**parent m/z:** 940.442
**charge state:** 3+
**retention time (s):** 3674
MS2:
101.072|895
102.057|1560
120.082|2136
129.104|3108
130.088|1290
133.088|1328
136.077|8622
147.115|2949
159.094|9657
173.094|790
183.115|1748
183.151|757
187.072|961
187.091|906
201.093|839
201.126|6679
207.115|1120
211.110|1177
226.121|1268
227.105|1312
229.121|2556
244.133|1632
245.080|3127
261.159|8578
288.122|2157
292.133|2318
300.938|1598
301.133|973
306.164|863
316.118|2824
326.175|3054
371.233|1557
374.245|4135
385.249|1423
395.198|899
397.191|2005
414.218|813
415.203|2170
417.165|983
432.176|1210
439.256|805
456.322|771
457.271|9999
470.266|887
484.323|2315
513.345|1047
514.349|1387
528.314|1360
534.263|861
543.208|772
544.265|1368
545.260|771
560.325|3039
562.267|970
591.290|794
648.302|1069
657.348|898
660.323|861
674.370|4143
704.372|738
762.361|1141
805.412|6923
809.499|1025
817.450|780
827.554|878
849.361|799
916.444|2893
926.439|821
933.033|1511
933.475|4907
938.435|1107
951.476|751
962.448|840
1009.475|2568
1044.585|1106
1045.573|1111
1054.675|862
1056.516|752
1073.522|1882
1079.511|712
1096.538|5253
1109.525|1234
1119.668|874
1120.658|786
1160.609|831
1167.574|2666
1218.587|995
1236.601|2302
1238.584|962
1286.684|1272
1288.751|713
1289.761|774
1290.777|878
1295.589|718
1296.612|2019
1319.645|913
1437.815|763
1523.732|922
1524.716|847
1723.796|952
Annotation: {"101.07": "immonium Q", "102.06": "a1", "120.08": "immonium F", "129.10": "y1-H2O", "130.09": "y1-NH3", "136.08": "immonium Y", "147.12": "y1", "159.09": "immonium W", "173.09": "internal-TA", "187.07": "internal-AD", "201.13": "a2", "211.11": "b2-H2O", "229.12": "b2", "244.13": "y2-NH3", "245.08": "internal-DE", "261.16": "y2", "288.12": "internal-TAD", "292.13": "internal-YQ", "301.13": "internal-NW", "316.12": "internal-ADE", "374.25": "y3", "397.19": "b3-H2O", "414.22": "internal-NWI", "415.20": "b3", "417.17": "internal-TADE", "432.18": "internal-MNW", "544.27": "b4-H2O", "545.26": "internal-MNWI", "560.33": "y4", "562.27": "b4", "657.35": "b5-H2O", "660.32": "b10-H2O++", "674.37": "y5", "762.36": "b12++", "805.41": "y6", "916.44": "y7-NH3", "933.48": "y7", "938.44": "y15-H2O++", "1056.52": "b8-NH3", "1079.51": "y8-NH3", "1096.54": "y8", "1167.57": "y9", "1218.59": "b9-H2O", "1236.60": "b9", "1296.61": "y10", "1319.65": "b10-H2O", "1723.80": "b14"}
Match: EVWFLNHFYTADEAYQMNWINK
Est. probability: 90%
Modifications: none
Formula: C133H179N31O36S
Explained intensity: 64%
Backbone bonds with an ion: 14 of 21

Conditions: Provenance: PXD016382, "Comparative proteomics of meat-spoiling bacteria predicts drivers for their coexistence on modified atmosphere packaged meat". Sample conditions: material: bacterial cells; medium: meat simulation medium; time: exponential growth phase. Proteins were digested with trypsin. Spectra were recorded on Q Exactive HF-X using HCD fragmentation.